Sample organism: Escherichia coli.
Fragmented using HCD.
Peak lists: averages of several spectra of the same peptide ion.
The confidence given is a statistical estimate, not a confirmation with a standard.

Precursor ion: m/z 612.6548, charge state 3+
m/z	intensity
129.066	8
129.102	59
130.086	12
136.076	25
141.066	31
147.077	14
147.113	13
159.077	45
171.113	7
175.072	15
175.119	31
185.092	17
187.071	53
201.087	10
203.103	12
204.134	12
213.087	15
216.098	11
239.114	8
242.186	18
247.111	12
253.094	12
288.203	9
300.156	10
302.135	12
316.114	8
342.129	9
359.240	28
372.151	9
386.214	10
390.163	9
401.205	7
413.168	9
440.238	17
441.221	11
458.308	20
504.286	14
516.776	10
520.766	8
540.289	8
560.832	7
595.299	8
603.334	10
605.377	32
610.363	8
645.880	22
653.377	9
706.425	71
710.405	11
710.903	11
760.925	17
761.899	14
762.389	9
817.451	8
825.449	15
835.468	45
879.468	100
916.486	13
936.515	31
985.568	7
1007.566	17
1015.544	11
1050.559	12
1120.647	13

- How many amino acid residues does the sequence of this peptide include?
  Its length is 16 residues.

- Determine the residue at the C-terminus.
  Arginine (R)

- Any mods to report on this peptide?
  No, none to report.

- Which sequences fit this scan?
  GEETEAVLKPEIVHER
ID confidence: 99%

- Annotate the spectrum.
  879.468 (y7), 187.071 (b2), 159.077 (a2), 175.119 (y1), 645.880 (y11 2+), 760.925 (y13 2+), 440.238 (y7 2+), 1007.566 (y8), 825.449 (y14 2+), 504.286 (y8 2+), 1120.647 (y9), 302.135 (internal TEA), 710.903 (y12 2+ isotope), 441.221 (y3), 710.405 (y12 2+), 300.156 (internal EAV), 653.377 (y5), 316.114 (b3), 610.363 (y10 2+), 540.289 (y4), 401.205 (internal TEAV), 560.832 (y9 2+)

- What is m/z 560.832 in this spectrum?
  m/z 560.832 is labelled y9 2+, which refers to the last 9 residues (LKPEIVHER), charge 2+.

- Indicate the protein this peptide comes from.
  tRNA threonylcarbamoyladenosine biosynthesis protein TsaB (tsaB, P76256), residues 137 to 152.

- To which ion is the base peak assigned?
  The peak at m/z 879.468 comes from y7, that is, the last 7 residues (PEIVHER), charge 1+.

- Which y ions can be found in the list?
  y1, y3, y4, y5, y7, y8, y9, y10, y11, y12, y13 and y14.